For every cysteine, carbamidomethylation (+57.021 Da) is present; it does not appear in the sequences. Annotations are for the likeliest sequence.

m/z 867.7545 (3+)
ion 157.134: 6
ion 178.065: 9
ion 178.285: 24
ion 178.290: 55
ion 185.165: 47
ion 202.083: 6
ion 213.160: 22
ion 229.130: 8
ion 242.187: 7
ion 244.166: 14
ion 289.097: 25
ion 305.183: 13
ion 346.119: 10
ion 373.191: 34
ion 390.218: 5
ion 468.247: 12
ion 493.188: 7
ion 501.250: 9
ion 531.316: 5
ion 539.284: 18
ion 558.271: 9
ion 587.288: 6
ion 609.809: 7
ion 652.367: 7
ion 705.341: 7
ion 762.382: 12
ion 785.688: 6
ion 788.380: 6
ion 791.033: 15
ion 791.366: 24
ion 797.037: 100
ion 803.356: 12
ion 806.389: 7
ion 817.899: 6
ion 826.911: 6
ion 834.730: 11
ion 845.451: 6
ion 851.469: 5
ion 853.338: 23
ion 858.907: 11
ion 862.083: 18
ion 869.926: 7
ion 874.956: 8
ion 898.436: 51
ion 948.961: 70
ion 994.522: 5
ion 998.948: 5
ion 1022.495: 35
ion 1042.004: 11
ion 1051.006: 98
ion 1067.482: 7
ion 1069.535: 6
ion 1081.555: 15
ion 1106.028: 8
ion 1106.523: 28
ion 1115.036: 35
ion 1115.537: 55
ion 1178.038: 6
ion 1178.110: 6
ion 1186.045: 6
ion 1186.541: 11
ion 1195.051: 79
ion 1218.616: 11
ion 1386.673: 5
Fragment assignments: 305.183 -> y3 +GTK, 468.247 -> y4 +Y, 539.284 -> y5 +A, 652.367 -> y6 +I, 851.469 -> y8 +QA, 994.522 -> y9 +E(me), 1081.555 -> y10 +S, 1218.616 -> y11 +H, 609.809 -> y11++, 762.382 -> y14++ +GTF, 869.926 -> y16++ +SQ, 898.436 -> y17++ +G, 948.961 -> y18++ +T, 1022.495 -> y19++ +F, 1051.006 -> y20++ +G, 1115.036 -> y21++ +Q, 1195.051 -> y22++ +C, 797.037 -> y22+++, 834.730 -> y23+++ +I, 213.160 -> b2 +VI, 373.191 -> b3 +C, 501.250 -> b4 +Q, 558.271 -> b5 +G, 705.341 -> b6 +F, 806.389 -> b7 +T, 817.899 -> y15-NH3++, 1042.004 -> y20-H2O++, 1106.028 -> y21-H2O++, 1106.523 -> y21-NH3++, 1186.045 -> y22-H2O++, 1186.541 -> y22-NH3++, 788.380 -> b7-H2O, 185.165 -> a2, 862.083 -> parent-NH3+++, 289.097 -> int. CQ, 346.119 -> int. CQG, 493.188 -> int. CQGF, 1115.537 -> y21++ M+1
Possible peptides:
1) VICQGFTGSQGTFHSE(me)QAIAYGTK | 0.90
Chemical formula: C114H173N31O37S
Explained intensity: 76%
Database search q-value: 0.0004
Protein: Succinate--CoA ligase [ADP-forming] subunit alpha (sucD, P0AGF1)
Residues: 11-34
Protein's organism: Escherichia coli
Precursor neutral mass: 2600.242 Da

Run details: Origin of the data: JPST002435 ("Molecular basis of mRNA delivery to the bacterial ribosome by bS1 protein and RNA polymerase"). Sample from Escherichia coli. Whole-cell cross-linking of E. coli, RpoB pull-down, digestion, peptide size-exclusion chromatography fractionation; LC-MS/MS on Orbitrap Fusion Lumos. Sample details: fraction: peptide SEC fraction 8. The digesting enzyme was trypsin. Instrument = Orbitrap Fusion Lumos; fragmentation = HCD.